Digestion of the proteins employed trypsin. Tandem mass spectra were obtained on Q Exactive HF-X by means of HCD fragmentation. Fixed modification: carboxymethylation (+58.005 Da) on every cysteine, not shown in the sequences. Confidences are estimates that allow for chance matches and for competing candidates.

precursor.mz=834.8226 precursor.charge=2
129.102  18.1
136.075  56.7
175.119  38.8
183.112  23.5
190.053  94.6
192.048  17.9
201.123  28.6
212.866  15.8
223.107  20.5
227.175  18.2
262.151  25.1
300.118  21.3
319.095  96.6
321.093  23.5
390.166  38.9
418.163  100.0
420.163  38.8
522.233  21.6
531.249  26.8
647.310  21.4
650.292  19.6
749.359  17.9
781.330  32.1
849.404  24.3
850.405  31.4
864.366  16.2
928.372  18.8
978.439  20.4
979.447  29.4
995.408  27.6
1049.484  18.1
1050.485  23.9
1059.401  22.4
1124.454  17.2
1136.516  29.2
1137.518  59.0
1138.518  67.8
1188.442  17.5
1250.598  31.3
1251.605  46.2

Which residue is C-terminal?
Arginine (R)

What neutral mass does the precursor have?
A neutral mass of 1667.631 Da follows from (m/z − 1.00728) × 2.

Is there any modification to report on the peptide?
Yes. Modification(s): oxidation on M7.

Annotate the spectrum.
y1 +R	175.119
y2 +S	262.151
y4 +CV	522.233
y5 +Q	650.292
y6 +M	781.330
y7 +M[+15.9949]	928.372
y8 +M	1059.401
y9 +E	1188.442
y7-CH4SO	864.366
y8-CH4SO	995.408
y9-CH4SO	1124.454
b3-H2O	300.118
Imm-Y	136.075

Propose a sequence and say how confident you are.
ETSYEMM[+15.9949]MQCVSR [0.95]

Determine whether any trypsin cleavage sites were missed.
The peptide contains none.